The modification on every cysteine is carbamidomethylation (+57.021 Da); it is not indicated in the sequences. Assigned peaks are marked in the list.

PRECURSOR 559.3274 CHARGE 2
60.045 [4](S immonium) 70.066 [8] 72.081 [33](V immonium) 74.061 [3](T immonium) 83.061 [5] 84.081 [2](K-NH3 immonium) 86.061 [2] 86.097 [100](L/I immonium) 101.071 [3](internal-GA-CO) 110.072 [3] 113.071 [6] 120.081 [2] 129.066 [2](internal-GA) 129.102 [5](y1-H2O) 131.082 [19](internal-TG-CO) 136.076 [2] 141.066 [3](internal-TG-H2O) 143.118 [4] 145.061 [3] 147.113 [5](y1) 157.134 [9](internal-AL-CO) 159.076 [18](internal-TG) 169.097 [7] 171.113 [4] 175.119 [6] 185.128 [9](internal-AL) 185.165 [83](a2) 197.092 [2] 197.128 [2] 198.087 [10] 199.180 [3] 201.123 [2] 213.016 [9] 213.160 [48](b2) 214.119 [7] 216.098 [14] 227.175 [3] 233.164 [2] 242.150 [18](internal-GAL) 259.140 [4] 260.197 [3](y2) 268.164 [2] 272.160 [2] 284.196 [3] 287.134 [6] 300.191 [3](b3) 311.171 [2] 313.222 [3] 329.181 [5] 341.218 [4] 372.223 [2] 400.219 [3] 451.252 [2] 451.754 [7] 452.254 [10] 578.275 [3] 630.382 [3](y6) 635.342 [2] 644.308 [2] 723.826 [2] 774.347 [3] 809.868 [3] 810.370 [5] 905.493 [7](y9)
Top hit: IVSSTGALELK, probability 0.99
Mods: none | Theoretical neutral mass: 1116.6390 Da | Precursor mass error: +1.1 ppm | Matched intensity: 68% | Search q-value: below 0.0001 | Protein: Dihydrolipoyl dehydrogenase (CNAG_07004, J9VKA9) | Organism: Cryptococcus neoformans | Observed mass: 1116.640 Da

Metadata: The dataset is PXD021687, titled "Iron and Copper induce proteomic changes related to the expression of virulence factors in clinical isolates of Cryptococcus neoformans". Organism(s): Cryptococcus neoformans VNI. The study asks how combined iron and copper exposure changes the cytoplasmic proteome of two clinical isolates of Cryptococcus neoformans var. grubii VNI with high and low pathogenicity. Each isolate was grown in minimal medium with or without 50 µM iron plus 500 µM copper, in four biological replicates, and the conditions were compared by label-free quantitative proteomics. Sample conditions: strain: clinical isolate 2807 (VNI); material: cytoplasmic protein extract of yeast cells; medium: minimal medium. The proteins were cleaved with trypsin. MS/MS acquired on Q Exactive HF.